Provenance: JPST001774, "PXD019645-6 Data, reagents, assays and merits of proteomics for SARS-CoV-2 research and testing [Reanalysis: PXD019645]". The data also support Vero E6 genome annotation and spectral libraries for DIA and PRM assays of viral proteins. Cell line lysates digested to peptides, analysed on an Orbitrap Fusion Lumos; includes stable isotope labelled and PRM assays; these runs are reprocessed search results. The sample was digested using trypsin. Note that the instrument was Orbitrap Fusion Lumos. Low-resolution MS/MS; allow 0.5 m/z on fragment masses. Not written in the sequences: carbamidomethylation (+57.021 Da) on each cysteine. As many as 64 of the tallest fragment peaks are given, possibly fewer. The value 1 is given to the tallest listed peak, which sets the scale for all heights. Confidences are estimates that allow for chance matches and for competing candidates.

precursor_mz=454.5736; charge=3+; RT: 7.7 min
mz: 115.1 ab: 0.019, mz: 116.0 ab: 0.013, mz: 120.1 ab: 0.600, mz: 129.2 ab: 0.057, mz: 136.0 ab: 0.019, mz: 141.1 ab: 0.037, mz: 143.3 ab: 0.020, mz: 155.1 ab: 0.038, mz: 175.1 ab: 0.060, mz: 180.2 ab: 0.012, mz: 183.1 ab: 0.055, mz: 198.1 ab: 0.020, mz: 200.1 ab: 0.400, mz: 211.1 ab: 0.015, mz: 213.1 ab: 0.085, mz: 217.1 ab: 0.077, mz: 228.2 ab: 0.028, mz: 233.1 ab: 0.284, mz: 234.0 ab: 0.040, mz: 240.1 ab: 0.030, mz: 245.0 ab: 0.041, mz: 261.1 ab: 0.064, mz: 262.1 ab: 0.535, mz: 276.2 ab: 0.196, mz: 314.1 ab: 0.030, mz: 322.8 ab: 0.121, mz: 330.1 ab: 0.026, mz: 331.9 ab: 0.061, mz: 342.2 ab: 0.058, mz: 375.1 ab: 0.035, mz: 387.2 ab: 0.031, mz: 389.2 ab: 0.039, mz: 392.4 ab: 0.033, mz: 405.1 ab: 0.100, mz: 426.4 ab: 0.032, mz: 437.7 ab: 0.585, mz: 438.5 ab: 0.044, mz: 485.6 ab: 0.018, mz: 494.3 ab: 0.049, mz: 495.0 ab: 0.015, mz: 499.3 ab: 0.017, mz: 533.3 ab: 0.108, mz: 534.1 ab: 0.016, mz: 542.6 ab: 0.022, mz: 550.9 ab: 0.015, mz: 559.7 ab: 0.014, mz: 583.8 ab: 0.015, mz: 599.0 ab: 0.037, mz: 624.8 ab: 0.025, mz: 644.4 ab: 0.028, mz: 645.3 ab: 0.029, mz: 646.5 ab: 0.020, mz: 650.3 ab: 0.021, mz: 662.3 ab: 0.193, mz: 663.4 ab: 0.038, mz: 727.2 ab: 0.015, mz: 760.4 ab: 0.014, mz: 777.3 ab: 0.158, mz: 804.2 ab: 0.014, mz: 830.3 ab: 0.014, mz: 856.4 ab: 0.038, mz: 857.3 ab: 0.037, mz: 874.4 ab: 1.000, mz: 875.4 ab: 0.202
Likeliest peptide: IFNIPDEKETR
Probability: 99%
Error: +0.2 ppm
Explained intensity: 66%
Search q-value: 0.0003
Neutral mass: 1360.699 Da
Stretches of unproven order: none
Ions assigned: [(175.1, "y1"), (276.2, "y2"), (405.1, "y3"), (533.3, "y4"), (662.3, "y5"), (331.9, "y5(2+)"), (777.3, "y6"), (389.2, "y6(2+)"), (874.4, "y7"), (437.7, "y7(2+)"), (494.3, "y8(2+)"), (624.8, "y10(2+)"), (261.1, "b2"), (375.1, "b3"), (387.2, "y3-H2O"), (645.3, "y5-NH3"), (322.8, "y5-H2O(2+)"), (856.4, "y7-H2O"), (233.1, "a2"), (120.1, "imm(F)"), (663.4, "y5 13C"), (875.4, "y7 13C")]